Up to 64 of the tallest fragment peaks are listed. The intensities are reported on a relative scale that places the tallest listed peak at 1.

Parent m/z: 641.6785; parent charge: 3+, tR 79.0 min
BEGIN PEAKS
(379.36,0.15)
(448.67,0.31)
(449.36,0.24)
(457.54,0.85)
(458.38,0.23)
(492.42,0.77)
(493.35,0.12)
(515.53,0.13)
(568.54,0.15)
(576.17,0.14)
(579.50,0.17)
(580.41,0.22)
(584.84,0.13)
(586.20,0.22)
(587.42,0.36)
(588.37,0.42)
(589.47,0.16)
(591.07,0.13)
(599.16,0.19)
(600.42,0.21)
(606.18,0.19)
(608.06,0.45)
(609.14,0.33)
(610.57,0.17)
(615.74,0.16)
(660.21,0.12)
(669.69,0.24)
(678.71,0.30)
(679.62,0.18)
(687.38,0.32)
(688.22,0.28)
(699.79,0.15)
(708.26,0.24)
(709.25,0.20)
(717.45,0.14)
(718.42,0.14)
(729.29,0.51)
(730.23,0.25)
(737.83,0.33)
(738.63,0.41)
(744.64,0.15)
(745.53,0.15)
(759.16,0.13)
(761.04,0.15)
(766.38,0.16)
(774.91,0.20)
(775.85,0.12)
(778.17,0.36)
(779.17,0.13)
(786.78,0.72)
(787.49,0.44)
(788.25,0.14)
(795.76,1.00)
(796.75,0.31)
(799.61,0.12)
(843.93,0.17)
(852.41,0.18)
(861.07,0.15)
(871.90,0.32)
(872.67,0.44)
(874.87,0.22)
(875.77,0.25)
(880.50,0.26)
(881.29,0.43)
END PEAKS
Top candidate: YGLDTVVFDRGNAALRR
Conf.: firm, 99%
Intensity explained: 30%
Bond coverage: 9 of 16
Ion assignments: y5 at 586.20 | y8 2+ at 457.54 | y10 2+ at 588.37 | y12 2+ at 687.38 | y13 2+ at 737.83 | y13 3+ at 492.42 | y14 2+ at 795.76 | y16 2+ at 880.50 | y16 3+ at 587.42 | b8 2+ at 448.67 | b16 2+ at 874.87

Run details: Organism of origin: Haloferax volcanii. The sample: material: cytoplasmic extract, nickel affinity eluate; extract: His6-tag co-affinity isolation, tryptic digest. The proteins had been digested by trypsin. Fragmentation: CID; instrument: LTQ Orbitrap Velos. Fragment tolerance: 0.5 m/z.